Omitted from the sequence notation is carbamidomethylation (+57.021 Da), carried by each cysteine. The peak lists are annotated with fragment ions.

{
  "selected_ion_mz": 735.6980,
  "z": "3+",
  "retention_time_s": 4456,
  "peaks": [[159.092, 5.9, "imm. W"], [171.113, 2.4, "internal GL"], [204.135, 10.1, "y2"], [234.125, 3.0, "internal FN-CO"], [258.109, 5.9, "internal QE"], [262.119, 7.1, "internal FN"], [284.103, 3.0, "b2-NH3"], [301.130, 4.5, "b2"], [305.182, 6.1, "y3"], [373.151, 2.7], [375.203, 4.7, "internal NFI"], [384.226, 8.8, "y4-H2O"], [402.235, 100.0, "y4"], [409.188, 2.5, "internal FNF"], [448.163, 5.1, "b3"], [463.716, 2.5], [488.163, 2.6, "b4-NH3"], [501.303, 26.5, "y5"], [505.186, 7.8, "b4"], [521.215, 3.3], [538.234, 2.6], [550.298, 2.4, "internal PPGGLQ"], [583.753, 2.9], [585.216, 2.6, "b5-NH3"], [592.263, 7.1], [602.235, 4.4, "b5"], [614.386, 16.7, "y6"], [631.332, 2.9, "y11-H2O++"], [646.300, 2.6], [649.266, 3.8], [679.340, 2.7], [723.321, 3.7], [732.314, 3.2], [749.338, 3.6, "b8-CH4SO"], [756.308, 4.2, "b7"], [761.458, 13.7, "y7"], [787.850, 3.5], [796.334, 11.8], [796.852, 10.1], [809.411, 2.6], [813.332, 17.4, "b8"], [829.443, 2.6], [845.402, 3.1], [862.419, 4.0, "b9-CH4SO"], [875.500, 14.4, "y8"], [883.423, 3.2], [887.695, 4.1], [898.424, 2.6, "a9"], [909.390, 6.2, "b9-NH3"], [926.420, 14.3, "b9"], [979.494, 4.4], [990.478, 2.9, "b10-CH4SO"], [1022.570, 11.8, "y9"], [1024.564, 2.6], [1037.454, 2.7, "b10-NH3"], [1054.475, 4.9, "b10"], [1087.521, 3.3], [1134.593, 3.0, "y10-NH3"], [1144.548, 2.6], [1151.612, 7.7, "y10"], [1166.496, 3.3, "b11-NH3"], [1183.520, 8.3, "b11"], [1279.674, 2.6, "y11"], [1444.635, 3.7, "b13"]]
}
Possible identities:
- WNM[Oxidation]GPPGGLQEFNFIVPTGK (99%)
Chemical formula: C102H149N25O28S
Calculated mass: 2204.0725 Da
Species: Homo sapiens
Specificity: one end was not made by the enzyme
Residues the ladder does not order: W1-N2, P6-G7, G19-K20

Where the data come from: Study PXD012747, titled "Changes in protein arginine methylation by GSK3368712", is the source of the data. The sample originates from Homo sapiens. Urea lysis, reduction, alkylation, trypsin digestion, C18 desalting; immunoaffinity enrichment (MethylScan) with mono-methyl, asymmetric and symmetric dimethyl arginine motif antibodies; STAGE tip cleanup, secondary trypsin digest; label-free LC-MS/MS on Orbitrap Fusion Lumos. Protease used: trypsin. Ions fragmented via HCD.